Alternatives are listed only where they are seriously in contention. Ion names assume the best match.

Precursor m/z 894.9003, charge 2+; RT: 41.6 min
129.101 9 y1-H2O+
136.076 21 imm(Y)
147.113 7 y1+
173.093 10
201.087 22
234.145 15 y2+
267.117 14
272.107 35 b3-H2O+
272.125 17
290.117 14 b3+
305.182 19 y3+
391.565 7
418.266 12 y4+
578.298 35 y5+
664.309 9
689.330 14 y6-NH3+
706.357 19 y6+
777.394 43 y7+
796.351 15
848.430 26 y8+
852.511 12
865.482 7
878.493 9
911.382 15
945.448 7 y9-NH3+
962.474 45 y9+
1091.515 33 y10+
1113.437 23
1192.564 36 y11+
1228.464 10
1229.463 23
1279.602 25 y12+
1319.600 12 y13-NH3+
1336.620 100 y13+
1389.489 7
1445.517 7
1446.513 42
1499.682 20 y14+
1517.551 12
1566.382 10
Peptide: ASMYGSTENAAQC[+57.0215]LASK [0.99]
Mods: carbamidomethylation on C13 | Elemental formula: C72H117N21O28S2 | Monoisotopic mass: 1787.7818 Da | Mass error: +2.4 ppm | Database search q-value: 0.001 | Protein: FprA family A-type flavoprotein (FUT82_13570, A0A0B7GWN0) | Neutral mass: 1787.786 Da | Termini: one end was not made by the enzyme

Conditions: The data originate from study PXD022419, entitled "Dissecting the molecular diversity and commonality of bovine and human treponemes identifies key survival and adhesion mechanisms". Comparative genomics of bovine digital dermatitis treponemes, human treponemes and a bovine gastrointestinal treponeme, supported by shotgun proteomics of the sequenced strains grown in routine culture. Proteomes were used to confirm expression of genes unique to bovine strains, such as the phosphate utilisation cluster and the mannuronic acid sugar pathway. Sample conditions: organism: Treponema phagedenis; material: cell pellet. For digestion, trypsin was used. Instrument of acquisition: Q Exactive.